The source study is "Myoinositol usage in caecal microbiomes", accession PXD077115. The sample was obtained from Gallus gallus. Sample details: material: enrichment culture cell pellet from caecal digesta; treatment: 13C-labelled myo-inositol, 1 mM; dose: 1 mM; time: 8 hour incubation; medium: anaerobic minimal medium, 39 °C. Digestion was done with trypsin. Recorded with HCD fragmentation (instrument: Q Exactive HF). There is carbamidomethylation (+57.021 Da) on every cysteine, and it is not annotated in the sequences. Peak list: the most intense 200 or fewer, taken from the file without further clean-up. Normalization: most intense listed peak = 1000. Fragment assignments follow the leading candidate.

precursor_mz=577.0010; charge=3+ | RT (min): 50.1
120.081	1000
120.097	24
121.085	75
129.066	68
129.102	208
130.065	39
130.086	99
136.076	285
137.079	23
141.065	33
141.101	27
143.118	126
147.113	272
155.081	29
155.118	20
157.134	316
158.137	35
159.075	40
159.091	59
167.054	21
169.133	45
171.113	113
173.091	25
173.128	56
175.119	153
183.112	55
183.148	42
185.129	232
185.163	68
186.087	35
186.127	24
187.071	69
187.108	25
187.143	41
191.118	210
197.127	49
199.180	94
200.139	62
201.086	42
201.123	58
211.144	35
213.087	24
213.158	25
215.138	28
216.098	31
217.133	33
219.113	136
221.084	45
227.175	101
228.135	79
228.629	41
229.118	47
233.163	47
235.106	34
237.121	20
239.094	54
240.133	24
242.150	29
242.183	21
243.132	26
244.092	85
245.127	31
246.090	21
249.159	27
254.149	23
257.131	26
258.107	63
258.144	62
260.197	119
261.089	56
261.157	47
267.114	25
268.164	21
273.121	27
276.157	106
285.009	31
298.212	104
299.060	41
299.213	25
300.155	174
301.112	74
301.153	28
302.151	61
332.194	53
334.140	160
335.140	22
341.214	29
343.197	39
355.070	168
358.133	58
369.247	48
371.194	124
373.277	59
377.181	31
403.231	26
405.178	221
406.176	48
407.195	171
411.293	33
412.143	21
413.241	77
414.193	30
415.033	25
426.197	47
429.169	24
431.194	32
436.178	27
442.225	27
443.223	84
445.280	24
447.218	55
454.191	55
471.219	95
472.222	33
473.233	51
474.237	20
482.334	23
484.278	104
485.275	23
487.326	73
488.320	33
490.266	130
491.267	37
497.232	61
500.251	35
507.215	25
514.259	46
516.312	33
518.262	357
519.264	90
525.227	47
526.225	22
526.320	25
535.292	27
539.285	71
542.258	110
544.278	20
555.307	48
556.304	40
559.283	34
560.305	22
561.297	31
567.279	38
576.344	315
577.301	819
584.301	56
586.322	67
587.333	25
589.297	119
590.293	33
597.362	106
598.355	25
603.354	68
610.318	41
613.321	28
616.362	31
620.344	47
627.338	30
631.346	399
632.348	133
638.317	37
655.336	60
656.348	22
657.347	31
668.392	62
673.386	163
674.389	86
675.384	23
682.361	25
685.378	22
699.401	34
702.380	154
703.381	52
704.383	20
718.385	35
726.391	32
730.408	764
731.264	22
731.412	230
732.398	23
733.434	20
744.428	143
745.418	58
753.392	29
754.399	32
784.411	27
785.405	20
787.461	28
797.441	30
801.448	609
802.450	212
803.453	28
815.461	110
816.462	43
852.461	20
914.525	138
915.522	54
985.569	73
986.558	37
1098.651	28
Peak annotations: 120.081 immonium F, 730.408 y7, 801.448 y8, 631.346 b6, 518.262 b5, 157.134 int(AI-28), 147.113 y1, 185.129 int(AI), 731.412 y7 iso1, 405.178 b4, 802.450 y8 iso1, 191.118 a2, 129.102 y1-18, 300.155 int(DAI), 673.386 y6, 334.140 b3, 744.428 b7, 914.525 y9, 219.113 b2, 632.348 b6 iso1, 490.266 a5, 371.194 int(ADAI), 260.197 y2, 815.461 b8, 597.362 y12-18^2, 298.212 int(AII), 484.278 y10-18^2, 227.175 int(II), 130.086 y1-17, 199.180 int(II-28), 519.264 b5 iso1, 674.389 y6 iso1, 244.092 int(EN), 228.135 int(NL), 413.241 int(DAII), 121.085 immonium F iso1, 301.112 int(GEN), 985.569 y10, 487.326 y4, 187.071 int(AD), 129.066 int(AG), 603.354 a6, 258.107 int(ADA), 200.139 int(NL-28), 373.277 y3, 358.133 int(GGEN), 915.522 y9 iso1, 369.247 int(LAIA), 816.462 b8 iso1, 187.143 y3^2, 159.075 int(AD-28), 491.267 a5 iso1, 500.251 b5-18, 186.087 int(AGG), 158.137 int(AI-28) iso1, 411.293 int(AIIL), 616.362 y5, 216.098 int(EN-28), 377.181 a4, 242.150 int(IAG), 1098.651 y11, 803.453 y8 iso2, 598.355 y5-18, 299.213 int(AII) iso1
Leading candidate: FADAIILAIAGGENLLK (prob. 99%)
Mass error: -0.6 ppm | Share of listed intensity explained: 56% | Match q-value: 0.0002 | Observed mass: 1727.981 Da | Residues whose order the peaks leave open: F1-A2